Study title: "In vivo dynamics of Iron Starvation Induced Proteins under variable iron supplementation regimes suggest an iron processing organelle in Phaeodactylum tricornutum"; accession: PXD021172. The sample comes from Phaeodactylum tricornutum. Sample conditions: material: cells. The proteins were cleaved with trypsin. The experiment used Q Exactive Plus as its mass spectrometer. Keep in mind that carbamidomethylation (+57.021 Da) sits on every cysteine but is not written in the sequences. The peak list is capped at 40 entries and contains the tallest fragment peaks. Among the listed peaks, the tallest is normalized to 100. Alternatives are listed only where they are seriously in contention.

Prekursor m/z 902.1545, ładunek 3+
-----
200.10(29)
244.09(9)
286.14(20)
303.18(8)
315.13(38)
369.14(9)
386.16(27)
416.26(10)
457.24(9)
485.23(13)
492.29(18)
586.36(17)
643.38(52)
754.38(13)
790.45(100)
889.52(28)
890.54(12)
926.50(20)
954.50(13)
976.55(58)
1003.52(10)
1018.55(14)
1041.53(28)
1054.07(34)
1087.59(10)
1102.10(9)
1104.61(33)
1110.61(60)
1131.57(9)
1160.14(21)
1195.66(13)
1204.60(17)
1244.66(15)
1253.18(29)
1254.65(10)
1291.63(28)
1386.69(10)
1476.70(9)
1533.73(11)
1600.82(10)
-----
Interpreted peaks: 303.18 [y2 +QR], 416.26 [y3 +I], 586.36 [y5 +GL], 643.38 [y6 +G], 790.45 [y7 +F], 889.52 [y8 +V], 976.55 [y9 +S], 1104.61 [y10 +Q], 1018.55 [y18++], 1054.07 [y19++ +A], 1110.61 [y20++ +L], 1160.14 [y21++ +V], 1195.66 [y22++ +A], 1253.18 [y23++ +D], 200.10 [b2 +AQ], 315.13 [b3 +D], 386.16 [b4 +A], 485.23 [b5 +V], 926.50 [b9], 1386.69 [b13], 1600.82 [b15 +TL], 1087.59 [y10-NH3], 1102.10 [y20-NH3++], 1244.66 [y23-NH3++], 369.14 [b4-NH3], 457.24 [a5], 244.09 [int. QD], 286.14 [int. DAV]
Call: AQDAVLATRPFSETLQSVFGGLIQR
Confidence in the match: 99%
Not ruled out: none found
Formula: C120H194N34O37 | Share of listed intensity explained: 80% | Backbone bonds with an ion: 16 of 24 | Protein match: ATP synthase gamma chain, chloroplastic (ATPC, Q41075) | Protein positions: 90-114 | Order not shown by the fragments: A1-Q2, T8-R9, P10-E13, T14-L15, G21-L22, Q24-R25